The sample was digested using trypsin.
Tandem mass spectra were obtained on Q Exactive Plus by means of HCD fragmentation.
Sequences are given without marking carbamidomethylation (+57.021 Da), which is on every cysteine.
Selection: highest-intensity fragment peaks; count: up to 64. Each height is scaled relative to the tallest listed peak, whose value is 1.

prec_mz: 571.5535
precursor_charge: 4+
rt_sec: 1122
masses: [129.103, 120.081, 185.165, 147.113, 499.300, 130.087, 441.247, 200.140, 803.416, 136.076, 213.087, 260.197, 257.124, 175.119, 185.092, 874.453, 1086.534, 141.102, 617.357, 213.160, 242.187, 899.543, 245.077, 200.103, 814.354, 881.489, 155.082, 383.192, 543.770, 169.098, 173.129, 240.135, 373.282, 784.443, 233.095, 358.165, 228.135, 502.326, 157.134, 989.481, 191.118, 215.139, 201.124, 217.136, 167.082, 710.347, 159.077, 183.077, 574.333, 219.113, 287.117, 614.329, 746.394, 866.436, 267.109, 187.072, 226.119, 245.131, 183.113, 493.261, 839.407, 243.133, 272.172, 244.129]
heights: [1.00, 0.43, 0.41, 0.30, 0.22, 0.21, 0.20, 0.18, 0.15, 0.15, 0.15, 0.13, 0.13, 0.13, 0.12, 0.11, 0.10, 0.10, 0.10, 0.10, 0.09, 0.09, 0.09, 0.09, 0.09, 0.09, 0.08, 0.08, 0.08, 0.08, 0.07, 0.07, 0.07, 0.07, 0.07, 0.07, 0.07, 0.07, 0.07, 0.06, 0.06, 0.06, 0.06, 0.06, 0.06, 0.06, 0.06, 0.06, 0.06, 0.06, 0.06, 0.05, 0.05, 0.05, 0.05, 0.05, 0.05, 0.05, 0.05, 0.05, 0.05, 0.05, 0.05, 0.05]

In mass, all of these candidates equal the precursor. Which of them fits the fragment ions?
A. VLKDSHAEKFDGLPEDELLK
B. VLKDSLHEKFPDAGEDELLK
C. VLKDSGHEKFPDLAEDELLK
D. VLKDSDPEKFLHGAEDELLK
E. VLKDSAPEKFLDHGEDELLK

It is B, VLKDSLHEKFPDAGEDELLK.

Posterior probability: 99%
Annotated peaks: imm(F) = 120.081, y1-H2O = 129.103, y1-NH3 = 130.087, y1 = 147.113, a2 = 185.165, b2 = 213.160, y2-H2O = 242.187, y2 = 260.197, y3 = 373.282, y4 = 502.326, y10 2+ = 543.770, y5 = 617.357, y6 = 746.394, y7 = 803.416, y8 = 874.453, y9 = 989.481, y10 = 1086.534